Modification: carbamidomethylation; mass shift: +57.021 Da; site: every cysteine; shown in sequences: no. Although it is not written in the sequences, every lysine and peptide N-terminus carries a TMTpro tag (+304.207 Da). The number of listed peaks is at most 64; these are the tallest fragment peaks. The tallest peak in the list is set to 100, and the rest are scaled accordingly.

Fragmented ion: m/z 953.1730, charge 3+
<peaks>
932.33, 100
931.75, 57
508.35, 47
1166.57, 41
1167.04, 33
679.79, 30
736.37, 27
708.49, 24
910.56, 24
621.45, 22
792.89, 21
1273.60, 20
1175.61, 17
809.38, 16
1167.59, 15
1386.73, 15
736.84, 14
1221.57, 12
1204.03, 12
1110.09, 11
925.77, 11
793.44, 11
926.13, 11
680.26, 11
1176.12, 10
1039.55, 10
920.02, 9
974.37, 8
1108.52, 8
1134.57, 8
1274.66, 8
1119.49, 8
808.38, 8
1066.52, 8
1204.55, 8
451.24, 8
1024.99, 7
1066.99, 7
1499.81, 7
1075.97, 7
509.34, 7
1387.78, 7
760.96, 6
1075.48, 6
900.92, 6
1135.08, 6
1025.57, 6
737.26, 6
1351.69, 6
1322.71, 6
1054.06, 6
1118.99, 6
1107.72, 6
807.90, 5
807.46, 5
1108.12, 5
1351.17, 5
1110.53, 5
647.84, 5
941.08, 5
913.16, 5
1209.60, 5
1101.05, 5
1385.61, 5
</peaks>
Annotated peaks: y1 +K at 451.24; y2 +G at 508.35; y3 +I at 621.45; y4 +S at 708.49; y5 +T at 809.38; y6 +T at 910.56; y7 +E at 1039.55; y9 +SM[Oxidation] at 1273.60; y10 +I at 1386.73; y11 +I at 1499.81; b7 at 1108.52; b8 +L at 1221.57; b9^2 +H at 679.79; b10^2 +I at 736.37; b11^2 +I at 792.89; b14^2 +SM[Oxidation]E at 974.37; b15^2 +T at 1024.99; b16^2 +T at 1075.48; b17^2 +S at 1118.99; b18^2 +I at 1175.61; b13-H2O^2 at 900.92; b16-H2O^2 at 1066.52; b17-H2O^2 at 1110.09; b18-H2O^2 at 1166.57; b19^2 or y19^2 at 1204.03; y2 13C at 509.34; y9 13C at 1274.66; y10 13C at 1387.78
Likeliest peptide: M[Oxidation]VNGQEELHIISM[Oxidation]ETTSIGK (confidence 99%)
Formula: C109[13C]14H207N27[15N]4O41S2
Calculated monoisotopic mass: 2856.4858 Da
Cleavages seen: 12 of 19
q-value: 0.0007
Observed mass: 2856.497 Da

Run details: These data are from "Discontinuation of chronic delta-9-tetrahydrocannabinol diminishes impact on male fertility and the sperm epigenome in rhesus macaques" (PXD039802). The sample comes from Macaca mulatta. Sample conditions: run type: fraction series; material: seminal fluid; mixed conditions: pre-THC, moderate THC, heavy THC and post-discontinuation samples plus pooled reference. Enzyme used for proteolysis: trypsin. Acquisition was done on Orbitrap Fusion. Fragment masses are of low resolution, good to about 0.5 m/z.